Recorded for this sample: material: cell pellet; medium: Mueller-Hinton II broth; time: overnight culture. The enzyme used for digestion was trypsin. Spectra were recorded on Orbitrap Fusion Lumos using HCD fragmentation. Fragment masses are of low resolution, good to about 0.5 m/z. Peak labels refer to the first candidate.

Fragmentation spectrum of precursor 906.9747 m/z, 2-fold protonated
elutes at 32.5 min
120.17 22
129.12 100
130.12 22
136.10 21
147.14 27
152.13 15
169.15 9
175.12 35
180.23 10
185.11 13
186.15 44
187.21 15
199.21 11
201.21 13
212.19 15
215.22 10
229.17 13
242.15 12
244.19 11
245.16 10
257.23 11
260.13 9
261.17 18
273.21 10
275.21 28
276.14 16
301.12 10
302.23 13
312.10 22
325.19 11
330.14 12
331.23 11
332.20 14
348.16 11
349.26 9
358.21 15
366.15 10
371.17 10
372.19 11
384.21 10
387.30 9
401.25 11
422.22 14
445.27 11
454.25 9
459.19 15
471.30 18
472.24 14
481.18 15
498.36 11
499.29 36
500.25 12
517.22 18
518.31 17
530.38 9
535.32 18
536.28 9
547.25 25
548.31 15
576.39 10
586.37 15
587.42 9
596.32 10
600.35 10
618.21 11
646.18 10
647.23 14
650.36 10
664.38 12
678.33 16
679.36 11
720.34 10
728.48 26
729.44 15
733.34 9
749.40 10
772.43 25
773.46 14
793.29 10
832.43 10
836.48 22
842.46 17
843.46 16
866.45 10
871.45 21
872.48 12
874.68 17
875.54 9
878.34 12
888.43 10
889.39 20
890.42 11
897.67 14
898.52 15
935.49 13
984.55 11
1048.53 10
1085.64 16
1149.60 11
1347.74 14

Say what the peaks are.
147.14 [y1 +K], 275.21 [y2 +K], 422.22 [y3 +M[Oxidation]], 535.32 [y4 +L], 650.36 [y5 +D], 749.40 [y6 +V], 836.48 [y7 +S], 935.49 [y8 +V], 1048.53 [y9 +L], 1149.60 [y10 +T], 842.46 [y15^2+], 517.22 [b5], 664.38 [b6 +F], 878.34 [b8 +TL], 129.12 [y1-H2O], 257.23 [y2-H2O], 384.21 [b4-H2O], 499.29 [b5-H2O], 647.23 [b6-NH3], 120.17 [Imm-F]

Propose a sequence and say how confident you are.
ESGKDFTLVSVDLM[Oxidation]KK
Assignment confidence: 99%

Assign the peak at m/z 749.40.
What appears at m/z 749.40 is y6, namely the last 6 residues (VDLMKK), charge 1+.

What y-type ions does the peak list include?
y1, y2, y3, y4, y5, y6, y7, y8, y9, y10 and y15.

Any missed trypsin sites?
It contains 2, located after K4 and K15.